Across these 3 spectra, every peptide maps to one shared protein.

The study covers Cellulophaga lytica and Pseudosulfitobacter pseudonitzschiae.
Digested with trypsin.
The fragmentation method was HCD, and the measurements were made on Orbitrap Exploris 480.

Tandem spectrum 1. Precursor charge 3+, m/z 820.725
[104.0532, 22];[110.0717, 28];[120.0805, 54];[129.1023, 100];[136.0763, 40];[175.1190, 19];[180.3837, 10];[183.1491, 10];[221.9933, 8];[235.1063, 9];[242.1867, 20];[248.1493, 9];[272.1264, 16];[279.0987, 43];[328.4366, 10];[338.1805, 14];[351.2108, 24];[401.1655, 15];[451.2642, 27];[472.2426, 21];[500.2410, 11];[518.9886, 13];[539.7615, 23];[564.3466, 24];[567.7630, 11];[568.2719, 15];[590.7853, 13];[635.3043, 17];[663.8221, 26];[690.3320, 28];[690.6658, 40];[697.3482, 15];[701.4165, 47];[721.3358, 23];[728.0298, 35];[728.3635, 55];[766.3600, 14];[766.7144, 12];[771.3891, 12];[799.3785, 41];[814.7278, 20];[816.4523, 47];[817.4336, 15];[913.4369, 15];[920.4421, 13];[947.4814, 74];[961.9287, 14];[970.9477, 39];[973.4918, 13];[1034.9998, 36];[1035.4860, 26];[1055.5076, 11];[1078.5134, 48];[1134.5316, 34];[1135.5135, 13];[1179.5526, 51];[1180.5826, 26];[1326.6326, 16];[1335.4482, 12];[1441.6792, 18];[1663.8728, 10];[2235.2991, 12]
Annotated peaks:
| m/z | ion |
|---|---|
| 175.1190 | y1 |
| 338.1805 | y2 |
| 451.2642 | y3 |
| 564.3466 | y4 |
| 701.4165 | y5 |
| 351.2108 | y5^2 |
| 816.4523 | y6 |
| 947.4814 | y7 |
| 1078.5134 | y8 |
| 539.7615 | y8^2 |
| 1179.5526 | y9 |
| 1326.6326 | y10 |
| 663.8221 | y10^2 |
| 1441.6792 | y11 |
| 721.3358 | y11^2 |
| 799.3785 | y13^2 |
| 913.4369 | y15^2 |
| 970.9477 | y16^2 |
| 1034.9998 | y17^2 |
| 690.3320 | y17^3 |
| 728.0298 | y18^3 |
| 279.0987 | b2 |
| 635.3043 | b5 |
| 920.4421 | b8 |
| 1134.5316 | b10 |
| 567.7630 | b10^2 |
| 961.9287 | y16-H2O^2 |
| 814.7278 | p-H2O^3 |
| 242.1867 | int. LK |
| 272.1264 | int. GVD |
| 401.1655 | int. DDLG |
| 472.2426 | int. DLKD |
| 104.0532 | imm M |
| 110.0717 | imm H |
| 120.0805 | imm F |
| 136.0763 | imm Y |
| 690.6658 | y17^3+i |
| 728.3635 | y18^3+i |
Peptide matches:
  YDLKDDLGVDFTMMDHLLYR [99%]

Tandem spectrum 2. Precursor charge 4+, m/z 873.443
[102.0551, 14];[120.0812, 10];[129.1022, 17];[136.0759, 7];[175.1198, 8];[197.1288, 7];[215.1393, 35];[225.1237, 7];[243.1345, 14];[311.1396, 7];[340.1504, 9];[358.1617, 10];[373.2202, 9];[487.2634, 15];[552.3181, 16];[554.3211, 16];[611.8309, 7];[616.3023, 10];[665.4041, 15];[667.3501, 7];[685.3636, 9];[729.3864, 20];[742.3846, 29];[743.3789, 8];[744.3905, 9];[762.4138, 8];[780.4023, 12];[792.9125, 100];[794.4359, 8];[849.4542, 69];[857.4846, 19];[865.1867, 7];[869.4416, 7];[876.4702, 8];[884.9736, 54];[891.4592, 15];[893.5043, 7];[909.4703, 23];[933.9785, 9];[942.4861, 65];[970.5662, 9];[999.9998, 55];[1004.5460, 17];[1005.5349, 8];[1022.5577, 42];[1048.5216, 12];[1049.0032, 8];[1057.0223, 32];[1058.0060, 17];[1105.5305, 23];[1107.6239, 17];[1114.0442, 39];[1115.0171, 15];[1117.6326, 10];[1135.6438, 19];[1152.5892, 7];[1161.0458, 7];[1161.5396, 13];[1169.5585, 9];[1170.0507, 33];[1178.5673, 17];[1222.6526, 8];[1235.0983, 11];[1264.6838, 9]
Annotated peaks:
| m/z | ion |
|---|---|
| 175.1198 | y1 |
| 373.2202 | y3 |
| 487.2634 | y4 |
| 616.3023 | y5 |
| 729.3864 | y6 |
| 857.4846 | y7 |
| 970.5662 | y8 |
| 1107.6239 | y9 |
| 554.3211 | y9^2 |
| 1222.6526 | y10 |
| 611.8309 | y10^2 |
| 685.3636 | y11^2 |
| 742.3846 | y12^2 |
| 792.9125 | y13^2 |
| 849.4542 | y14^2 |
| 884.9736 | y15^2 |
| 942.4861 | y16^2 |
| 999.9998 | y17^2 |
| 1057.0223 | y18^2 |
| 1114.0442 | y19^2 |
| 1178.5673 | y20^2 |
| 1235.0983 | y21^2 |
| 243.1345 | b2 |
| 358.1617 | b3 |
| 909.4703 | b7 |
| 1022.5577 | b8 |
| 1135.6438 | b9 |
| 1264.6838 | b10 |
| 933.9785 | y16-NH3^2 |
| 1105.5305 | y19-NH3^2 |
| 1169.5585 | y20-H2O^2 |
| 1170.0507 | y20-NH3^2 |
| 225.1237 | b2-H2O |
| 340.1504 | b3-H2O |
| 744.3905 | b6-H2O |
| 891.4592 | b7-H2O |
| 1004.5460 | b8-H2O |
| 1005.5349 | b8-NH3 |
| 1117.6326 | b9-H2O |
| 102.0551 | a1 |
| 215.1393 | a2 |
| 311.1396 | int. YF |
| 552.3181 | int. LKYF |
| 120.0812 | imm F |
| 136.0759 | imm Y |
Peptide matches:
  ELDLKYFLLENNDDALTNFDHLKLENPTR [99%]

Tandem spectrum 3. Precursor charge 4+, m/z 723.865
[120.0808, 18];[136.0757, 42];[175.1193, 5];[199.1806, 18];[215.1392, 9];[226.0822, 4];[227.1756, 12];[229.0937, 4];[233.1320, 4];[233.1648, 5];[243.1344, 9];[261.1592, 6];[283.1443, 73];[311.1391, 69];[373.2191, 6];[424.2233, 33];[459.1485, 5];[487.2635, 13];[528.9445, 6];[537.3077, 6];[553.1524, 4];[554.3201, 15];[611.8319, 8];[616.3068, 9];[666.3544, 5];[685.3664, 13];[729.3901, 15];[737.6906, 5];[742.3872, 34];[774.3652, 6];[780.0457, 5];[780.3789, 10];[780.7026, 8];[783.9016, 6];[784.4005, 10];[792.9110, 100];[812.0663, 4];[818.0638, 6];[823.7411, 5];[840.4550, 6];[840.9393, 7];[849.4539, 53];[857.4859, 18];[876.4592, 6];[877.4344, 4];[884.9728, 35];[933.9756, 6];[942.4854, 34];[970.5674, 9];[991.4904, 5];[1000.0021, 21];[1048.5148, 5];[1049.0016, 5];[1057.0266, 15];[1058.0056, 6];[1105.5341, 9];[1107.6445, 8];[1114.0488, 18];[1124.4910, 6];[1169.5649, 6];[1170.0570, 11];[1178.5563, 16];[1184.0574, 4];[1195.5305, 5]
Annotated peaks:
| m/z | ion |
|---|---|
| 175.1193 | y1 |
| 373.2191 | y3 |
| 487.2635 | y4 |
| 616.3068 | y5 |
| 729.3901 | y6 |
| 857.4859 | y7 |
| 970.5674 | y8 |
| 554.3201 | y9^2 |
| 611.8319 | y10^2 |
| 685.3664 | y11^2 |
| 742.3872 | y12^2 |
| 792.9110 | y13^2 |
| 528.9445 | y13^3 |
| 849.4539 | y14^2 |
| 884.9728 | y15^2 |
| 942.4854 | y16^2 |
| 1000.0021 | y17^2 |
| 1057.0266 | y18^2 |
| 1114.0488 | y19^2 |
| 1178.5563 | y20^2 |
| 823.7411 | y21^3 |
| 311.1391 | b2 |
| 424.2233 | b3 |
| 537.3077 | b4 |
| 666.3544 | b5 |
| 1124.4910 | b9 |
| 1195.5305 | b10 |
| 840.4550 | y7-NH3 |
| 783.9016 | y13-H2O^2 |
| 784.4005 | y13-NH3^2 |
| 840.9393 | y14-NH3^2 |
| 876.4592 | y15-NH3^2 |
| 933.9756 | y16-NH3^2 |
| 991.4904 | y17-NH3^2 |
| 1048.5148 | y18-NH3^2 |
| 1105.5341 | y19-NH3^2 |
| 1169.5649 | y20-H2O^2 |
| 1170.0570 | y20-NH3^2 |
| 283.1443 | a2 |
| 199.1806 | int. LL-CO |
| 215.1392 | int. LT |
| 227.1756 | int. LL |
| 229.0937 | int. NN |
| 233.1648 | int. FL-CO |
| 243.1344 | int. LE |
| 261.1592 | int. FL |
| 459.1485 | int. NNDD |
| 120.0808 | imm F |
| 136.0757 | imm Y |
Peptide matches:
  YFLLENNDDALTNFDHLKLENPTR [99%]

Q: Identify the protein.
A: Putative hydrolase (Celly_2737, F0RAJ1, Cellulophaga lytica).

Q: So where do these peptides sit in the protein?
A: ELDLKYFLLENNDDALTNFDHLKLENPTR (56-84), YFLLENNDDALTNFDHLKLENPTR (61-84), YDLKDDLGVDFTMMDHLLYR (142-161).

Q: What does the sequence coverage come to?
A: The peptides include 49 of the 163 residues of the protein (30%).